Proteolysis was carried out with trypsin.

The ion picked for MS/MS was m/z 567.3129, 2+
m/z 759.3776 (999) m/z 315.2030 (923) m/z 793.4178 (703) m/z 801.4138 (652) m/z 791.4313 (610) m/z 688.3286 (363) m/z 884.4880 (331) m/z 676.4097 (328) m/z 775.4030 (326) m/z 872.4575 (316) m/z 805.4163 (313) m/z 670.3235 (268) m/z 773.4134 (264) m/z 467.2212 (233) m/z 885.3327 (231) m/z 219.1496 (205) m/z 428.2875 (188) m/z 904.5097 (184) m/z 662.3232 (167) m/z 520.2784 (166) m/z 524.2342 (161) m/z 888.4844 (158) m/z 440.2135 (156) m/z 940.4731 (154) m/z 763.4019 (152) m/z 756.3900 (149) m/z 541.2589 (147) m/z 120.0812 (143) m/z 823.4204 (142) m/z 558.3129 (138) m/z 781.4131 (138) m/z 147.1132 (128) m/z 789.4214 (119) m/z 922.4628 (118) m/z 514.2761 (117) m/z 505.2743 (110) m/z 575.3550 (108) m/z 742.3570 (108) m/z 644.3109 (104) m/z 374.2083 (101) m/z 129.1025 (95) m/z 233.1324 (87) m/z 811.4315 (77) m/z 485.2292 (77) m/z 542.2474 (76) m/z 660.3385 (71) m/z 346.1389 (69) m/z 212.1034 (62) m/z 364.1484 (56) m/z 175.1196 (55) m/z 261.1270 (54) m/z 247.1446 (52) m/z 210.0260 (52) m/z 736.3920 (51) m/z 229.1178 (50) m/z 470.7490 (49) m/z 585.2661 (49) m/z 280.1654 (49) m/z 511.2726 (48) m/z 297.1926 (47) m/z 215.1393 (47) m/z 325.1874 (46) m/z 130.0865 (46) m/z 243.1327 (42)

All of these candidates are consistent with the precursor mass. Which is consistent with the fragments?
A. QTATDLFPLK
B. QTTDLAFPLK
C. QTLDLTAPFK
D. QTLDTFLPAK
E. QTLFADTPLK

Answer: D (QTLDTFLPAK).

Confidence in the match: 99%
Assignments: 120.0812 -> F immonium, 129.1025 -> y1-18, 130.0865 -> y1-17, 147.1132 -> y1, 212.1034 -> b2-18, 297.1926 -> y3-18, 315.2030 -> y3, 325.1874 -> b3-18, 346.1389 -> int(DTF-18), 364.1484 -> int(DTF), 428.2875 -> y4, 440.2135 -> b4-18, 541.2589 -> b5-18, 542.2474 -> b5-17, 558.3129 -> prec-18(2+), 575.3550 -> y5, 676.4097 -> y6, 688.3286 -> b6-18, 773.4134 -> y7-18, 791.4313 -> y7, 801.4138 -> b7-18, 904.5097 -> y8